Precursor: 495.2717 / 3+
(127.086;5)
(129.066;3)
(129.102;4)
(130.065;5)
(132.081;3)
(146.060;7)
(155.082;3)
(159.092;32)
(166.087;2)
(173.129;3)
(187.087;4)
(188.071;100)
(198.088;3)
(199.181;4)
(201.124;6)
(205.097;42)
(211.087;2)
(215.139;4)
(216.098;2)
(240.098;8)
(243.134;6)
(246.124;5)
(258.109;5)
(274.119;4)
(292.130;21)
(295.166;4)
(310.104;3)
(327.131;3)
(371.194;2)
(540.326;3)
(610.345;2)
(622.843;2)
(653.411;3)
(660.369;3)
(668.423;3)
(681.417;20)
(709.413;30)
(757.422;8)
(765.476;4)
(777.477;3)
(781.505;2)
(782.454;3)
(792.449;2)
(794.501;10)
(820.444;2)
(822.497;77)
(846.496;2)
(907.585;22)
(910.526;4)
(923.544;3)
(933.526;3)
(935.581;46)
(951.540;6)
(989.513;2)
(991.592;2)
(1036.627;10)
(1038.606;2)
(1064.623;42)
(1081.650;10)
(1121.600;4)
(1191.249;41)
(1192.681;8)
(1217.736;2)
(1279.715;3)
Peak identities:
a2 127.086
b2 155.082
W immonium 159.092
y1-H2O 187.087
int. QS-H2O 198.088
y1 205.097
int. IE-CO 215.139
int. QS 216.098
int. EQ-H2O 240.098
int. IE 243.134
int. EQ 258.109
y2-H2O 274.119
y2 292.130
int. IEQ 371.194
b6 610.345
a7 681.417
b7 709.413
a8 794.501
b8 822.497
a9 907.585
b9 935.581
a10 1036.627
b10 1064.623
b11 1192.681
b12 1279.715
Best match: GPKGRNVIIEQSW, very high
Cleavages seen: 8 of 12
From protein: Chaperonin homolog Hsp-60, mitochondrial (hsp-60, P50140)
Protein positions: 47-59
Residues whose order the peaks leave open: G1-P2, K3-N6

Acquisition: Sample species: Caenorhabditis elegans. Sample details: strain: syp-4::ha(ie29); gfp::cosa-1(meIs8); genotype: HA-tagged SYP-4, GFP-tagged COSA-1; material: meiotic nuclei from germline; time: young adult (48 hours after L1); medium: peptone-enriched nematode growth medium with E. coli OP50; treatment: bait: anti-HA antibody (SYP-4::HA); extract: anti-HA immunoprecipitation, in-gel digestion. The proteins had been digested by chymotrypsin.